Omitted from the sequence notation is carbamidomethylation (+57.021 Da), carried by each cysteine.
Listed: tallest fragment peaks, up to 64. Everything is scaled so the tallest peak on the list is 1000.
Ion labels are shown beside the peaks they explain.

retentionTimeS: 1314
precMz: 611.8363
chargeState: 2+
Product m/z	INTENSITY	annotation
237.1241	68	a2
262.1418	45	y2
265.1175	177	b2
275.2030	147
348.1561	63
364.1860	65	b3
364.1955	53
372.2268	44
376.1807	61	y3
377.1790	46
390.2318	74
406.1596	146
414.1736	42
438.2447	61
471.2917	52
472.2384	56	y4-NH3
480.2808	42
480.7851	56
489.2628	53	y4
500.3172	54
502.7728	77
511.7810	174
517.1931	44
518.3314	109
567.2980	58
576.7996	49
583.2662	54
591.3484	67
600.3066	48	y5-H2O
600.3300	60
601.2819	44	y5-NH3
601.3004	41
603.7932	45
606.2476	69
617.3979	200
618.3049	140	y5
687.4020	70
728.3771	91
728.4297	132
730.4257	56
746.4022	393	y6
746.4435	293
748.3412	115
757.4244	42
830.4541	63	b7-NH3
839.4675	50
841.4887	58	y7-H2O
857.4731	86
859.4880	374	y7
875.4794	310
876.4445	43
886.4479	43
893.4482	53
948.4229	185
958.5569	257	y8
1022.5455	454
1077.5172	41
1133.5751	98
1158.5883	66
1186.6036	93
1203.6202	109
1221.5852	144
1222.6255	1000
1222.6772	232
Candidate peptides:
* TYVIKELNDK (firm)
Chemical formula: C55H91N13O18; Calculated monoisotopic mass: 1221.6605 Da; Matched intensity: 25%; Cleavages seen: 7 of 9; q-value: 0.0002; Precursor neutral mass: 1221.658 Da; Order not fixed by the main ion series: T1-Y2, D9-K10

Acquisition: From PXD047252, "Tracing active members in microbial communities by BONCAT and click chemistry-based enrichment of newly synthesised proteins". Species in the dataset: Saccharomyces cerevisiae and Escherichia coli str. K-12 substr. W3110. The study develops a workflow to enrich newly synthesised proteins labelled by BONCAT (azidohomoalanine) using click chemistry and streptavidin affinity capture for metaproteomics. It was tested on a mixture of AHA-labelled E. coli shifted from glucose to lactose and unlabelled yeast. It was then applied to a laboratory biogas reactor community shifted from glucose to ethanol. Sample conditions: extract: newly synthesised protein eluate (amino acid-blocked streptavidin beads). The proteins were cleaved with trypsin. Analysis was carried out on Bruker Daltonics timsTOF series.